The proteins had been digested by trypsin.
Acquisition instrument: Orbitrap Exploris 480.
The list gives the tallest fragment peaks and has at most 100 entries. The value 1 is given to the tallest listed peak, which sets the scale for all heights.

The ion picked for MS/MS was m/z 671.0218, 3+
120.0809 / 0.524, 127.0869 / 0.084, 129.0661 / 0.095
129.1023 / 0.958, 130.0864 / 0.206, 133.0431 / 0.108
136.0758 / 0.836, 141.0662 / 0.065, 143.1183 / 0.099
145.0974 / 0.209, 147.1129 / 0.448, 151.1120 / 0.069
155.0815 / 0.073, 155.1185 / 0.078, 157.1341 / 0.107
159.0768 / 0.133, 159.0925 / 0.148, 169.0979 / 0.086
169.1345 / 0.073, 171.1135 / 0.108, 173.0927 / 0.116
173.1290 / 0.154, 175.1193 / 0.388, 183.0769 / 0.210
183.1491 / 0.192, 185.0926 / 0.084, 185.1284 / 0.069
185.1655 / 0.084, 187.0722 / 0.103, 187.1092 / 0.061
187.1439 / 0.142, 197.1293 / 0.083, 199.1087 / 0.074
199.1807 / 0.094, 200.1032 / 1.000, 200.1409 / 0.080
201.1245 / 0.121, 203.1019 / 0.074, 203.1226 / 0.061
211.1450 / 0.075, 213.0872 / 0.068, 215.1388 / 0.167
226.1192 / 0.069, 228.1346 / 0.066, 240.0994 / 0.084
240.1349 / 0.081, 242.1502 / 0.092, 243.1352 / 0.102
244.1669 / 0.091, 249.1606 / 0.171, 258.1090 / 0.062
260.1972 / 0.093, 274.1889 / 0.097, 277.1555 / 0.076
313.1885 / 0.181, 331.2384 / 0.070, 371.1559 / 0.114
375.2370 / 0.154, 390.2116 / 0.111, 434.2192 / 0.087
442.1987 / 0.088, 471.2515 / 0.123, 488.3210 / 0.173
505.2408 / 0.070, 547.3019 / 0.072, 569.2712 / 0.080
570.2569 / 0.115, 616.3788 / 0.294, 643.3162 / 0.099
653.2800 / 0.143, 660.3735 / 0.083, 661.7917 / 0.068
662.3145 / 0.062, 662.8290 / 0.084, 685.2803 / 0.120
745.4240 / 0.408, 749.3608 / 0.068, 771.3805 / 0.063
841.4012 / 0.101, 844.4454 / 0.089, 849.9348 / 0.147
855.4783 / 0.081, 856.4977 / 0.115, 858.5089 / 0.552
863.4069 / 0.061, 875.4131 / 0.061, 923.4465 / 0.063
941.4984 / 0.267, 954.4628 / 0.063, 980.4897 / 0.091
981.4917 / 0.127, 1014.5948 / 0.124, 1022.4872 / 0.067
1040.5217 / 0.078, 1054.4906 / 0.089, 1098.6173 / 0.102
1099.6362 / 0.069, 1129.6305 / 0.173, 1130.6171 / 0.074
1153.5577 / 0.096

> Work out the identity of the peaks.
y1+	175.12
b2-NH3+	183.08
b2+	200.10
y2+	274.19
b3+	313.19
internal-PTGD	371.16
y3+	375.24
internal-PTGDA	442.20
y4+	488.32
internal-PTGDAQ	570.26
y5+	616.38
y6+	745.42
y16++	849.93
y7+	858.51
y9+	1014.59
b11+	1054.49
y10+	1129.63
b12+	1153.56

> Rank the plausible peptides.
1. AQIPTGDAQDGVLEQLTVR (confident, 99%)

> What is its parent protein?
C1q domain-containing protein (LOC127368403, A0A8C4E9R9), residues 18 to 36.